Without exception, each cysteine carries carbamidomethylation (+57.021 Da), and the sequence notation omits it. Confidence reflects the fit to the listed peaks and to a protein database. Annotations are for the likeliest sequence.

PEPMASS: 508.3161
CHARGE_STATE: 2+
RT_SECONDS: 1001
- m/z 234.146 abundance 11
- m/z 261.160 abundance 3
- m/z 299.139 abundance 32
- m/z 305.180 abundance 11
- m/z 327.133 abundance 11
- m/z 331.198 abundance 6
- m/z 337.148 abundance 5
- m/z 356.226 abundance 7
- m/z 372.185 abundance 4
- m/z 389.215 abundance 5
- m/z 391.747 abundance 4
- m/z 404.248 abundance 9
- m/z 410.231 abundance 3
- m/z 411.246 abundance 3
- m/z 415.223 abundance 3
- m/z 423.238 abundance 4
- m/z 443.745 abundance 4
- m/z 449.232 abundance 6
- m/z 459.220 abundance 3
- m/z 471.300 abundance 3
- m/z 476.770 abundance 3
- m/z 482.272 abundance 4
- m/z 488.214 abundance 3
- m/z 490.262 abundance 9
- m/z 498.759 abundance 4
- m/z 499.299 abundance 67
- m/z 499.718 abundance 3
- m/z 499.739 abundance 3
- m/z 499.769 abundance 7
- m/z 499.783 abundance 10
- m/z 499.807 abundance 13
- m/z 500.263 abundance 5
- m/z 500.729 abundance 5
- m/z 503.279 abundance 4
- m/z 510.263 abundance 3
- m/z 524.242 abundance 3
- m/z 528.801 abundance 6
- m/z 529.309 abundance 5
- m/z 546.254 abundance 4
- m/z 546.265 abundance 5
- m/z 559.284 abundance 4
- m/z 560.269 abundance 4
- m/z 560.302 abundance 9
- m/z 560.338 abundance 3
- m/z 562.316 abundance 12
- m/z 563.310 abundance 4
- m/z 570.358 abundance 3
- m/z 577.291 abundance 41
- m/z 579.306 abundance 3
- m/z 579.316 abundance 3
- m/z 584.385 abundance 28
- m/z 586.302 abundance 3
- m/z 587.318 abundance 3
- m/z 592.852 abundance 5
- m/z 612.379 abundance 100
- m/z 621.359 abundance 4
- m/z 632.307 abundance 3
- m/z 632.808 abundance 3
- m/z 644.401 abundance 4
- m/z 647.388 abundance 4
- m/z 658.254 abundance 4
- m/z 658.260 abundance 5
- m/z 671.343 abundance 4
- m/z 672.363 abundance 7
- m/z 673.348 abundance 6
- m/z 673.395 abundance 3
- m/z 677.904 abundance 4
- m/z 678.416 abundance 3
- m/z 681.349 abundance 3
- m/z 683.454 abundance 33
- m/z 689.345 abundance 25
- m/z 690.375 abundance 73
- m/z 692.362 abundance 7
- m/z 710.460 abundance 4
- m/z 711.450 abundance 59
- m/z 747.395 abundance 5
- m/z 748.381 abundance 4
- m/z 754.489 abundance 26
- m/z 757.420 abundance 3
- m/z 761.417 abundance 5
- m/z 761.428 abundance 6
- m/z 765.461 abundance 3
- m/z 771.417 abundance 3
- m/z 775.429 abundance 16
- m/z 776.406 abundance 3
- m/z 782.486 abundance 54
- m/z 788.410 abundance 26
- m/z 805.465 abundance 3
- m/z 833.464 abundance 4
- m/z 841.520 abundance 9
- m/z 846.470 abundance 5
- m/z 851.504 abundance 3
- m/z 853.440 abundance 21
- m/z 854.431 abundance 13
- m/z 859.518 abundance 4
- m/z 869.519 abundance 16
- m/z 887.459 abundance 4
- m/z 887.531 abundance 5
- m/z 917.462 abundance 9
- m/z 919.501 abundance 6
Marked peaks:
- y2 +SK, 234.146
- y3 +A, 305.180
- y4 +V, 404.248
- y9, 859.518
- b5, 499.299
- b6 +I, 612.379
- b7 +V, 711.450
- b7++, 356.226
- b8 +A, 782.486
- b8++, 391.747
- b9 +S, 869.519
- y6-H2O, 570.358
- y9-H2O, 841.520
- b5-NH3, 482.272
- b8-NH3, 765.461
- b9-H2O, 851.504
- a5, 471.300
- a6, 584.385
- a7, 683.454
- a8, 754.489
- precursor-NH3++, 499.807
Proposed peptide: RASLAIVASK 99%
Modifications: none
Molecular formula: C44H82N14O13
Calculated mass: 1014.6186 Da
Precursor mass error: -0.9 ppm
Explained intensity: 45%
Cleavages seen: 6 of 9
Neutral mass: 1014.618 Da
Order taken from the database: A2-A5
Apparently also in the isolation window: YYLSTQNK, 2+, precursor 508.75. Ions: b2 327.133, y3 389.215, y4 490.262, y5 577.291, y6 690.375, y7 853.440

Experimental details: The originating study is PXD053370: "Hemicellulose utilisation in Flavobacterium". The sample material stems from Flavobacterium sp. F52. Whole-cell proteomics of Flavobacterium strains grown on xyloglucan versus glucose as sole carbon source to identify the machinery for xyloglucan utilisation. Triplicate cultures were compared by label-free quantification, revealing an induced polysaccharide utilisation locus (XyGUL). Recorded for this sample: strain: DSM2064 (UW101); material: whole cells; medium: minimal A medium with xyloglucan. enzyme=trypsin. MS used: Orbitrap Fusion.